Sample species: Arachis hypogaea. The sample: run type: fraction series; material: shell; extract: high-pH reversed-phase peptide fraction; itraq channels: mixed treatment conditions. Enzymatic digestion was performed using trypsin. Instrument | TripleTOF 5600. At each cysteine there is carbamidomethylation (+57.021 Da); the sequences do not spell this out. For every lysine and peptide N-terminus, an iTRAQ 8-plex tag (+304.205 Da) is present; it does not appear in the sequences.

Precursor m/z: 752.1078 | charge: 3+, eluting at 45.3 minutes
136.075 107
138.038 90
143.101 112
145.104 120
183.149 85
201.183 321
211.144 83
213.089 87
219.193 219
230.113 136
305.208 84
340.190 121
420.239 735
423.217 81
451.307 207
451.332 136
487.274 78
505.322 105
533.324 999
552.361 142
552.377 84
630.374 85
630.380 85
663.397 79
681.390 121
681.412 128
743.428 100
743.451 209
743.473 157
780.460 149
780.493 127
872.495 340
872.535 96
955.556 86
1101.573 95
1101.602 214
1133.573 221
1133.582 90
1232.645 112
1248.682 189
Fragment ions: {"552.36": "y2+ +TK", "681.41": "y3+ +E", "420.24": "b1+ +D", "533.32": "b2+ +I", "630.37": "b3+ +P", "743.45": "b4+ +L", "872.50": "b5+ +E", "1101.60": "b7+ +TQ", "1248.68": "b8+ +F", "663.40": "y3-H2O+", "955.56": "b6-H2O+", "505.32": "a2+", "183.15": "internal IP-CO", "211.14": "internal IP", "230.11": "internal TQ"}
Candidate: DIPLETQFLLVETK
Estimated confidence: firm
Alternative assignments: nothing close
PTMs: only the fixed ones
Chemical formula: C90[13C]14H172N22[15N]2O30
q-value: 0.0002